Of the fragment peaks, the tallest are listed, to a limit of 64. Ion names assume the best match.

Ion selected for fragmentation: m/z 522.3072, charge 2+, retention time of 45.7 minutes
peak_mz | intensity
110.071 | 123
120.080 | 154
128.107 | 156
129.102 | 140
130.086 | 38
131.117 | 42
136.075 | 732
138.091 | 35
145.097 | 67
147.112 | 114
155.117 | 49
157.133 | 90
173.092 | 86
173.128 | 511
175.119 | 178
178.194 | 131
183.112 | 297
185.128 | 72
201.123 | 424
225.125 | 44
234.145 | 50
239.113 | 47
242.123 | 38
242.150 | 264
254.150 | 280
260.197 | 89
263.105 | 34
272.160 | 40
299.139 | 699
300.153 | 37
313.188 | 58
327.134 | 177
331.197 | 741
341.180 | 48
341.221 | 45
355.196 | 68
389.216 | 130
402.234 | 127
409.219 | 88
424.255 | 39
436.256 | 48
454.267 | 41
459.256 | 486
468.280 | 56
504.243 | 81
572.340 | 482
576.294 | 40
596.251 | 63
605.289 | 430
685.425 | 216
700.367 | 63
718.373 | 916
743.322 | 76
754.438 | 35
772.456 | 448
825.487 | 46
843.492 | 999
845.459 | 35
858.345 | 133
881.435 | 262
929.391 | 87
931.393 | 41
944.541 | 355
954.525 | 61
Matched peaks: 129.102 [y1-H2O]; 130.086 [y1-NH3]; 145.097 [TA-CO internal]; 147.112 [y1]; 173.092 [TA internal]; 173.128 [a2]; 183.112 [b2-H2O]; 201.123 [b2]; 234.145 [y2]; 242.150 [LGA internal]; 254.150 [b3-H2O]; 272.160 [b3]; 313.188 [y3-H2O]; 331.197 [y3]; 341.180 [b4-H2O]; 402.234 [y4]; 454.267 [b5-H2O]; 459.256 [y5]; 572.340 [y6]; 685.425 [y7]; 754.438 [y8-H2O]; 772.456 [y8]; 825.487 [y9-H2O]; 843.492 [y9]; 944.541 [y10]
Top candidate: VTASLLGAPSK
Confidence in the match: 99%
Modifications: none
Elemental formula: C46H82N12O15
Theoretical neutral mass: 1042.6023 Da
Error: -2.3 ppm
Cleavages seen: 10 of 10
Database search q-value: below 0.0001
Protein: Serine/threonine-protein kinase MRCK beta (CDC42BPB, Q9Y5S2)
Position in protein: 1178-1188
Taxon: Homo sapiens
Order not fixed by the main ion series: none
Probable co-eluting peptide: YYLTDVDR (2+), giving 175.119 [y1]; 327.134 [b2]; 389.216 [y3]; 504.243 [y4]; 605.289 [y5]; 718.373 [y6]; 881.435 [y7]

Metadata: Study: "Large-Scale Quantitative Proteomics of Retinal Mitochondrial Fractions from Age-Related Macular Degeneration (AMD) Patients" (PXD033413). Organism(s): Homo sapiens. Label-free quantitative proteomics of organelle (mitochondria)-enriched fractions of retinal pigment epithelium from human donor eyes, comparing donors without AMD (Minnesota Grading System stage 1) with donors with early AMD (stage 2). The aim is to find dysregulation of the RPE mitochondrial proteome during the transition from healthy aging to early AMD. Experimental condition: material: retinal pigment epithelium, organelle-enriched fraction; clinical group: early AMD (Minnesota Grading System stage 2). The protein sample was treated with trypsin for digestion. Instrument | Orbitrap Fusion Lumos.